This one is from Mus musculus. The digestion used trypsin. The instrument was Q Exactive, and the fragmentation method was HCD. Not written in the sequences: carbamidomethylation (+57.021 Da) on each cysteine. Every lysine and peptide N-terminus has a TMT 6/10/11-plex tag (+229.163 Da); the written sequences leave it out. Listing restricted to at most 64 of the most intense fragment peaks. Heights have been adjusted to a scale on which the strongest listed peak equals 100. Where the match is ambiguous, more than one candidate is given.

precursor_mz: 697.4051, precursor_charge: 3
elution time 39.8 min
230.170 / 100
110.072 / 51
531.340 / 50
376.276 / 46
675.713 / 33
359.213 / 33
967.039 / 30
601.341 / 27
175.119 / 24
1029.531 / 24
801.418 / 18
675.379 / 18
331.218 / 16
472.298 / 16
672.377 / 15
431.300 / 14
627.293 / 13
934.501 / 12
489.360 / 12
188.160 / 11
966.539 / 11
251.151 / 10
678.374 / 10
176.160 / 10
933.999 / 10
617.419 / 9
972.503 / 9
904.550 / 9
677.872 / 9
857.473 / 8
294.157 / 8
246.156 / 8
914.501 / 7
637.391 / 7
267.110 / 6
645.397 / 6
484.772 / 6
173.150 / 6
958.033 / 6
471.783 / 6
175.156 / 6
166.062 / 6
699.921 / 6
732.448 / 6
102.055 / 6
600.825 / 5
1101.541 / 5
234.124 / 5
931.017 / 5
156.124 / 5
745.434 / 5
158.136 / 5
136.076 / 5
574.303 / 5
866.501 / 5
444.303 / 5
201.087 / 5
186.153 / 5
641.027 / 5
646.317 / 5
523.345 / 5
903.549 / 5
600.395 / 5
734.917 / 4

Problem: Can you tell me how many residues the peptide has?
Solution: Residue count: 12.

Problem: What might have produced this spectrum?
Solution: ELEAELDAEQKK
Posterior probability: 99%

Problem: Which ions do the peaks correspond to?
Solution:
- cleaved tag, 230.170
- y5(2+), 531.340
- y1, 376.276
- b1, 359.213
- b3, 601.341
- b7, 1029.531
- b5, 801.418
- a1, 331.218
- b2, 472.298
- b4, 672.377
- y3(2+), 431.300
- b6, 914.501
- y7(2+), 645.397
- E immonium, 102.055
- y9(2+), 745.434
- y11(2+), 866.501
- a2, 444.303

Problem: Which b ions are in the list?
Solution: b1, b2, b3, b4, b5, b6 and b7.